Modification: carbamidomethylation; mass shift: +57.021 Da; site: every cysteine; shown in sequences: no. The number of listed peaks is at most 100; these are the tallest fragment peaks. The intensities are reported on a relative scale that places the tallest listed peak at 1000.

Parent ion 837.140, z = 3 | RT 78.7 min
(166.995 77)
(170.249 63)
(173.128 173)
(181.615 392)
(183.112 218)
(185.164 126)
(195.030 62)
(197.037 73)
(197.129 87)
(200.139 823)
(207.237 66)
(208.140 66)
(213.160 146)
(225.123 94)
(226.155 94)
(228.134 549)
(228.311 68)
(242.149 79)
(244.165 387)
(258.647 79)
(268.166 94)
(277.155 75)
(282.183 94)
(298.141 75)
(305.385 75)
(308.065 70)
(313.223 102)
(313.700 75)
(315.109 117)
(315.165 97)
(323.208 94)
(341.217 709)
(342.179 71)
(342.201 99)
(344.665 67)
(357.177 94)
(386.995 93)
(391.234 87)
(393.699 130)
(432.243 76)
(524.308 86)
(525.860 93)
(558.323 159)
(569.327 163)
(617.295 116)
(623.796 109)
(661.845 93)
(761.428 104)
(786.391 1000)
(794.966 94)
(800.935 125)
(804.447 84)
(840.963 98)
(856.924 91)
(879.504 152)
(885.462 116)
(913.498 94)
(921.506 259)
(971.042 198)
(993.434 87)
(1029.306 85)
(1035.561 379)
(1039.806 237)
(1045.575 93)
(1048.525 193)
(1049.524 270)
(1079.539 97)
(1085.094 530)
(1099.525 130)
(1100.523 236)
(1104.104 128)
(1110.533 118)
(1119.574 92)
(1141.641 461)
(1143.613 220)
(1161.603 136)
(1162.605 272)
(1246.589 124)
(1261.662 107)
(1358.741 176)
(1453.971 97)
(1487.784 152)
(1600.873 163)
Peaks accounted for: {"internal LV-CO": 185.164, "a2": 200.139, "internal LV": 213.160, "y2-H2O": 226.155, "b2": 228.134, "internal QL": 242.149, "y2": 244.165, "a3": 313.223, "internal LSN": 315.165, "b3-H2O": 323.208, "b3": 341.217, "internal LVE": 342.201, "internal EVQ": 357.177, "y5": 558.323, "b5": 569.327, "y20+++": 761.428, "y14++": 800.935, "y8": 879.504, "y16++": 921.506, "y17++": 971.042, "y18++": 1035.561, "y19++": 1085.094, "y20++": 1141.641, "y10": 1143.613, "y12": 1358.741, "y13": 1487.784, "y14": 1600.873}
Call: NLLVEVQLLESKTYHALSNLPK, high
Mods: none
Bonds covered: 12 of 21
From protein: 26S proteasome non-ATPase regulatory subunit 11 (Rpn6, Q7KLV9)
Protein's organism: Drosophila melanogaster
Precursor neutral mass: 2508.398 Da

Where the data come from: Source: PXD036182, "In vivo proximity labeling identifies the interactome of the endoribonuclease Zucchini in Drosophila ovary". Species: Drosophila melanogaster. Experimental condition: material: ovary; extract: streptavidin-enriched biotinylated peptides. Protease used: trypsin. Mass spectrometer Orbitrap Eclipse, fragmentation HCD.